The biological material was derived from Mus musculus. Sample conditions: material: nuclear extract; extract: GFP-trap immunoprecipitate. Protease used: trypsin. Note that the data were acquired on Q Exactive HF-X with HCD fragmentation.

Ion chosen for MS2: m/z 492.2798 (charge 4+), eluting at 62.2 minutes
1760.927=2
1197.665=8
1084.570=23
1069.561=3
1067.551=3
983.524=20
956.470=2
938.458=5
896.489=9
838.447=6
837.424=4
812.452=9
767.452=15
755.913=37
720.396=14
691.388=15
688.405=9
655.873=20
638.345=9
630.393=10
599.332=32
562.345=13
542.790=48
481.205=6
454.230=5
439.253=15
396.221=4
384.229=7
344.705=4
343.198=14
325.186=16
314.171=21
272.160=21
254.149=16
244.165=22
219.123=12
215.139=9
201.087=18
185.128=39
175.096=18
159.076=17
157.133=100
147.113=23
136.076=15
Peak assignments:
ion	m/z
y1+	147.113
y5+	630.393
y6+	767.452
y6++	384.229
y7+	896.489
y8+	983.524
y9+	1084.570
y9++	542.790
y10+	1197.665
y10++	599.332
y11++	655.873
y12++	720.396
y13++	755.913
y14++	812.452
b2+	185.128
b3+	272.160
b4+	343.198
y9-NH3+	1067.551
b3-H2O+	254.149
b4-H2O+	325.186
b7-H2O+	638.345
a2+	157.133
a3+	244.165
int. SA	159.076
int. AE	201.087
int. LT	215.139
int. IAE	314.171
Putative peptide: ALSAIAELLTSEHERVVK, 99%
Chemical formula: C86H148N24O28
Mass error: +0.3 ppm
Share of listed intensity explained: 81%
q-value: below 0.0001